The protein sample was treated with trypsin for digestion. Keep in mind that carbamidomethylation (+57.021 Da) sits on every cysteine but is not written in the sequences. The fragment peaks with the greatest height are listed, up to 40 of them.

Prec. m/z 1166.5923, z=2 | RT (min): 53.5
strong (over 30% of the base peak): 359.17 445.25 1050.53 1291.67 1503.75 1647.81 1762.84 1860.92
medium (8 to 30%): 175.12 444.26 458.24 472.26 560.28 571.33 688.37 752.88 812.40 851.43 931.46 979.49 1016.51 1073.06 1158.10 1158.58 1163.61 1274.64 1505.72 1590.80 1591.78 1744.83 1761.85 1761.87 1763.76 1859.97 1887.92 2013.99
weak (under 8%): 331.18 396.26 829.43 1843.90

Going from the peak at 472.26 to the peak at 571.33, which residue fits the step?
The gap equals 99.07 and corresponds to valine (V), which has a residue mass of 99.07.

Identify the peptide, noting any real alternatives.
GMIGIVNGSPDQLAQYKDQAAR, probability 0.99

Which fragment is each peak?
y13 = 1503.75 | y17 = 1860.92 | y15 = 1647.81 | y4 = 445.25 | b4 = 359.17 | y11 = 1291.67 | y9 = 1050.53 | y7 = 851.43 | b5 = 472.26 | y5 = 560.28 | y16-NH3 = 1744.83 | y8 = 979.49 | y6 = 688.37 | a5 = 444.26 | y10 = 1163.61 | y16 = 1761.85 | b9-NH3 = 812.40 | y11-NH3 = 1274.64 | y1 = 175.12 | y14 = 1590.80 | y19-NH3 = 2013.99 | b6 = 571.33 | b18 = 1887.92 | y17-NH3 = 1843.90 | a4 = 331.18 | b9 = 829.43

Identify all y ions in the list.
y1, y4, y5, y6, y7, y8, y9, y10, y11, y13, y14, y15, y16 and y17.

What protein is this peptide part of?
Extracellular serine-rich protein (SMACR_07157, A0A8S8ZQM1), residues 122 to 143.

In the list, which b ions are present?
b4, b5, b6, b9 and b18.

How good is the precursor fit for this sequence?
Calc. m/z 1166.5893, error +2.5 ppm.